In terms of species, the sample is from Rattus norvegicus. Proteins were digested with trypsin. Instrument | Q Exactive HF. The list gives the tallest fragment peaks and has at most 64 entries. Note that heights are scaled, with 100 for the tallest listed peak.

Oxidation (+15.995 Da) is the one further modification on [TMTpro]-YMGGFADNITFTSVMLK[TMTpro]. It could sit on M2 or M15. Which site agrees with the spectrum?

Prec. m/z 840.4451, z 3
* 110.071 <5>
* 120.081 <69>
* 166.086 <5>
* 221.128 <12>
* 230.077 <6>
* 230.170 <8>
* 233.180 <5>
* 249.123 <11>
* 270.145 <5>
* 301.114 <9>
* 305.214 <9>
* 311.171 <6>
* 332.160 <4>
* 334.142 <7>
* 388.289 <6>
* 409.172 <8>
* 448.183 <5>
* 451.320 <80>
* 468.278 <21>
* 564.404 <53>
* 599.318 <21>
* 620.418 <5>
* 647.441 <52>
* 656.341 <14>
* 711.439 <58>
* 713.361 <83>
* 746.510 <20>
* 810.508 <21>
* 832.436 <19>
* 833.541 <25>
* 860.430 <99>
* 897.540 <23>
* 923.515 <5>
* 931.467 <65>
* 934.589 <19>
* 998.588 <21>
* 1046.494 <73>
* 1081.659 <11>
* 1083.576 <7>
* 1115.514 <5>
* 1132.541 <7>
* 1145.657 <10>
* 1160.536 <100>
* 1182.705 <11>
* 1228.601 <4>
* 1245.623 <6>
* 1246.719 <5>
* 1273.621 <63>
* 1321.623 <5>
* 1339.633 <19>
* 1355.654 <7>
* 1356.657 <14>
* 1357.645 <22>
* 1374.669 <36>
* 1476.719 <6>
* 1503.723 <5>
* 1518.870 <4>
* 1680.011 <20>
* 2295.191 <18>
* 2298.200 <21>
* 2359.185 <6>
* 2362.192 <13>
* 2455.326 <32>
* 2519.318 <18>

The site turns out to be M15: [TMTpro]-YMGGFADNITFTSVM[Oxidation]LK[TMTpro]. There is a fit between b4 at 713.361, b5 at 860.430 and b8 at 1160.536 and M15, and none between b4 at 713.361, b5 at 860.430 and b8 at 1160.536 and M2.

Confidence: 99%
Fragment annotation:
imm. F 120.081
TF-CO internal 221.128
DN internal 230.077
TF internal 249.123
ADN internal 301.114
cleaved tag 305.214
FAD internal 334.142
FADN internal 448.183
y1 451.320
b1 468.278
y2 564.404
b2 599.318
y3-CH4SO 647.441
b3 656.341
y3 711.439
b4 713.361
y4-CH4SO 746.510
y4 810.508
a5 832.436
y5-CH4SO 833.541
b5 860.430
y5 897.540
b6 931.467
y6-CH4SO 934.589
y6 998.588
b7 1046.494
y7-CH4SO 1081.659
a8 1132.541
y7 1145.657
b8 1160.536
y8-CH4SO 1182.705
a9 1245.623
b9 1273.621
b10-H2O 1356.657
b10-NH3 1357.645
b10 1374.669
b11-H2O 1503.723
p 2519.318